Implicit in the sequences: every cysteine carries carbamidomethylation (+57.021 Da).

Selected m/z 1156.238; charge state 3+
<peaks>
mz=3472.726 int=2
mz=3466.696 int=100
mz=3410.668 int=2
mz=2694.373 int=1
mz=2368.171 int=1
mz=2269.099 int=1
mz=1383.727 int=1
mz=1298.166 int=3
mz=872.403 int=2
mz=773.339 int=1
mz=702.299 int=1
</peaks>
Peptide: AEEGDTVAVGAVVCLIDTDAAKPAGSGSAAPAAEAPK [60%] or another sequence or form [40%]
Precursor neutral mass: 3465.692 Da
What each peak is:
3466.70: prec
1298.17: y28^2+
872.40: b9
2368.17: y25
773.34: b8
702.30: b7
2694.37: y29
2269.10: y24

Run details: Derived from Flavobacterium johnsoniae. Digestion of the proteins employed trypsin. The spectra were recorded on timsTOF Pro.